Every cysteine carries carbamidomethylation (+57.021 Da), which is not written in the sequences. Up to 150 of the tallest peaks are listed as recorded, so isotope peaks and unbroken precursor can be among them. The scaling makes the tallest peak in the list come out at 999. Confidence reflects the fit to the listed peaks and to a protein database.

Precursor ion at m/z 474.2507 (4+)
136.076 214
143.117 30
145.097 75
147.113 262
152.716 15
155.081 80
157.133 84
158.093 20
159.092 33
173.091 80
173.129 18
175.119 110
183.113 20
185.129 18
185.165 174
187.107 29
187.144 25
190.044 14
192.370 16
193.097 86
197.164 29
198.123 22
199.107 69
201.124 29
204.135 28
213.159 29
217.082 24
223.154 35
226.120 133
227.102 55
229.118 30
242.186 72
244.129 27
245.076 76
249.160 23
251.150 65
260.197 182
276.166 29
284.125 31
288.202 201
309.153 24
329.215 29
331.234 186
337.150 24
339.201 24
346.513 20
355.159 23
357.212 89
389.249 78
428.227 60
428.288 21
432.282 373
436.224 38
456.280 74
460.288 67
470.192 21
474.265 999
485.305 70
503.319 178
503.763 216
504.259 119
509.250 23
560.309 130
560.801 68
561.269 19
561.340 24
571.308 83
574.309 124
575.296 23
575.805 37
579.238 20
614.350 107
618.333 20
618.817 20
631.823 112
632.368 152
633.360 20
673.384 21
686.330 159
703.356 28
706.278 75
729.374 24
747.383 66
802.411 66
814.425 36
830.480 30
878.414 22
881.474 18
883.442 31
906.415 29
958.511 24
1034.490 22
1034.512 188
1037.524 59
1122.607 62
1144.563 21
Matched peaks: 136.076 [immonium Y] | 145.097 [internal AT-CO] | 147.113 [y1] | 155.081 [internal AT-H2O] | 157.133 [internal AI-CO] | 173.091 [internal AT] | 185.129 [internal AI] | 201.124 [internal LD-CO] | 217.082 [internal DE-CO] | 229.118 [internal LD] | 242.186 [b2] | 244.129 [internal DK] | 245.076 [internal DE] | 260.197 [y2] | 329.215 [a3] | 331.234 [y3] | 339.201 [b3-H2O] | 357.212 [b3] | 428.288 [a4] | 432.282 [y4] | 436.224 [b8^2] | 456.280 [b4] | 485.305 [y5-H2O] | 503.319 [y5] | 503.763 [y9-NH3^2] | 509.250 [b9-NH3^2] | 571.308 [b5] | 574.309 [b10^2] | 614.350 [y6-H2O] | 631.823 [b11^2] | 632.368 [y6] | 686.330 [b6] | 729.374 [y7-H2O] | 747.383 [y7] | 814.425 [b7] | 883.442 [y16^2] | 1034.512 [b9]
Assignment: KLDVDDKGYIDEATAIK, confident
Modifications: none; Molecular formula: C83H136N20O30; Error: +0.3 ppm; Matched intensity: 50%; Backbone bonds with an ion: 16 of 16; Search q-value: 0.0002; From protein: Fimbrin (BJF96_g999, A0A2J8DWM2); Protein positions: 27-43; Organism: Verticillium dahliae

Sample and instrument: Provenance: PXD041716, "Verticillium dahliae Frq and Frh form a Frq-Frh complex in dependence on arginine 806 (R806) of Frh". Sample origin: Verticillium dahliae JR2. Proteolytic enzyme: trypsin. Acquisition instrument: Q Exactive HF. Multiply charged fragments may be listed at their singly charged m/z, since the data were charge-deconvoluted.